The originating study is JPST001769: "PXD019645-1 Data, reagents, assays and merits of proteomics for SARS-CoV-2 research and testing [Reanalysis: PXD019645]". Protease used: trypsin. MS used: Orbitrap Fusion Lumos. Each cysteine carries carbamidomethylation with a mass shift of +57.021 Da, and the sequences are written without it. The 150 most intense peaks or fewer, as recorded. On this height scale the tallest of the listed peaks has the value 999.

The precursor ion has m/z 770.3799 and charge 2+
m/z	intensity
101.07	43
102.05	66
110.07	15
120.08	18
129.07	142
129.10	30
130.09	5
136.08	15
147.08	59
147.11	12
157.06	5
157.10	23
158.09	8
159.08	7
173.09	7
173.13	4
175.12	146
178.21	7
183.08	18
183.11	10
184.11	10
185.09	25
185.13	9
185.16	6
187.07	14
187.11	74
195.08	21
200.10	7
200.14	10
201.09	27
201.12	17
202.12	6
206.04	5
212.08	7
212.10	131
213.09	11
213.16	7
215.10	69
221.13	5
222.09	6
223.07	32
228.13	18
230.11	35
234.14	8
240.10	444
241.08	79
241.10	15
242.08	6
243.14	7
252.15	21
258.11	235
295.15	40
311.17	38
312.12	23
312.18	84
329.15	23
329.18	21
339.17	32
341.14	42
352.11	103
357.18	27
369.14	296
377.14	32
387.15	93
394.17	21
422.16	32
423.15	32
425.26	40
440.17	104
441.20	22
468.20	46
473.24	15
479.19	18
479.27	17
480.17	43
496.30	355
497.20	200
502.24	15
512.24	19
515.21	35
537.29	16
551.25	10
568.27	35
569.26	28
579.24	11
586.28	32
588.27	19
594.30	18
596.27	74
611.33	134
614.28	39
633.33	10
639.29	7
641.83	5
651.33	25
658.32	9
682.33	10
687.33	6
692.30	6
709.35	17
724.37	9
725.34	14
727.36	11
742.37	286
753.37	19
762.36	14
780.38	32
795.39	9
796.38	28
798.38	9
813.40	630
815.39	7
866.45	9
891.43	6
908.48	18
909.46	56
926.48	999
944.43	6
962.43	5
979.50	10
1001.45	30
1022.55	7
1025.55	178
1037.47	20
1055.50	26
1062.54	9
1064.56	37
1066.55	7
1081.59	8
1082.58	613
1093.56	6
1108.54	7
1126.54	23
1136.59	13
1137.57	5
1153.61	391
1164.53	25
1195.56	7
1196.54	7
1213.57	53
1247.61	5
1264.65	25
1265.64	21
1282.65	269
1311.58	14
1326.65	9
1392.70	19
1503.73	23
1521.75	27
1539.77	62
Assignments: 101.07 (immonium Q), 102.05 (a1), 110.07 (immonium H), 129.07 (int(AG)), 129.10 (int(GV-CO)), 157.10 (int(GV)), 158.09 (y1-NH3), 159.08 (int(DA-CO)), 173.09 (int(EA-CO)), 175.12 (y1), 183.08 (int(EA-H2O)), 185.13 (int(LA)), 185.16 (int(VL-CO)), 187.07 (int(DA)), 201.09 (int(EA)), 213.16 (int(VL)), 228.13 (int(AGV)), 230.11 (a2), 240.10 (b2-H2O), 241.08 (b2-NH3), 241.10 (b2-H2O 13C), 242.08 (b2-NH3 13C), 258.11 (b2), 295.15 (y2-NH3), 312.18 (y2), 329.15 (int(QEA)), 369.14 (b3-H2O), 387.15 (b3), 425.26 (y3), 479.27 (y4-NH3), 496.30 (y4), 497.20 (b5-H2O), 515.21 (b5), 586.28 (a6), 594.30 (y5-NH3), 596.27 (b6-H2O), 611.33 (y5), 614.28 (b6), 641.83 (y12++), 709.35 (b7-H2O), 725.34 (y6-NH3), 727.36 (b7), 742.37 (y6), 795.39 (y7-H2O), 796.38 (y7-NH3), 813.40 (y7), 908.48 (y8-H2O), 909.46 (y8-NH3), 926.48 (y8), 1025.55 (y9), 1064.56 (y10-H2O), 1082.58 (y10), 1136.59 (y11-NH3), 1153.61 (y11), 1264.65 (y12-H2O), 1282.65 (y12), 1392.70 (y13-H2O)
Suggested sequence: EQEAGVLAMDALHR - 99%
Explained intensity: 76%; Cleavages seen: 12 of 13